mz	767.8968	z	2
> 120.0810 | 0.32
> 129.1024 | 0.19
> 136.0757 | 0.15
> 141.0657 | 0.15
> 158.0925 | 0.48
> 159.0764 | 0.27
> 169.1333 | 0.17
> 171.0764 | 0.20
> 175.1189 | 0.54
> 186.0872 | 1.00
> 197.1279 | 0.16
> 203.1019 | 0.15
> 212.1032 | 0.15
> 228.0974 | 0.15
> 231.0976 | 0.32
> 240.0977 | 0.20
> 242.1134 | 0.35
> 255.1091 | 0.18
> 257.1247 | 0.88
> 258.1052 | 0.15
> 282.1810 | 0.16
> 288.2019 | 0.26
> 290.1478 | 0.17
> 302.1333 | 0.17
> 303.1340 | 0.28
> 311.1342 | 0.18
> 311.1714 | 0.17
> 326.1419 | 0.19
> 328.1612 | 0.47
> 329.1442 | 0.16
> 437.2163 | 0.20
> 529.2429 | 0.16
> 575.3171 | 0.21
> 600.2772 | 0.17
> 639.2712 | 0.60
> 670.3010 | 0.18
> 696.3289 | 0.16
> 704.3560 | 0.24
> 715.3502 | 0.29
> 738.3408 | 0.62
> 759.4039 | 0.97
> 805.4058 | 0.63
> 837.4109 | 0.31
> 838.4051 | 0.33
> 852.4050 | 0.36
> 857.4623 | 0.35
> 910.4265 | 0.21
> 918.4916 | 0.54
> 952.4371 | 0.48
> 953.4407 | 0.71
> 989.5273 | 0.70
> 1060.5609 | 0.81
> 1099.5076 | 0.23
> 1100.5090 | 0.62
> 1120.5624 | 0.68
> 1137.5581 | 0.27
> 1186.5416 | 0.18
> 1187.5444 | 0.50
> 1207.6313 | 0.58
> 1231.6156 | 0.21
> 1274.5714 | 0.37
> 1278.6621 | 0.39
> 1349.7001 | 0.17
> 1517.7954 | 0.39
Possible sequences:
- NAAAFAALTETGEIR, 0.99
Precursor mass error: +0.2 ppm | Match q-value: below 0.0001
Annotation: y1 (175.1189) | y2 (288.2019) | y5 (575.3171) | y6 (704.3560) | y7 (805.4058) | y8 (918.4916) | y9 (989.5273) | y10 (1060.5609) | y11 (1207.6313) | y12 (1278.6621) | y13 (1349.7001) | b2 (186.0872) | b3 (257.1247) | b4 (328.1612) | b3-NH3 (240.0977) | b4-NH3 (311.1342) | b6-NH3 (529.2429) | b7-NH3 (600.2772) | a2 (158.0925) | TE-CO internal (203.1019) | TE internal (231.0976) | imm F (120.0810)
Another precursor seems to contribute: ASTSSFDVVSDFDR, charge 2, m/z 766.85; its peaks: b2 (159.0764) | y2 (290.1478) | y3 (437.2163) | y5 (639.2712) | y6 (738.3408) | y7 (837.4109) | y8 (952.4371) | y9 (1099.5076) | y10 (1186.5416)

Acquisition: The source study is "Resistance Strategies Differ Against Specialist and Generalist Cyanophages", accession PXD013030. The sample: organism: Synechococcus; treatment: cyanophage infection. The enzyme used for digestion was trypsin. Instrument = Q Exactive; fragmentation = HCD.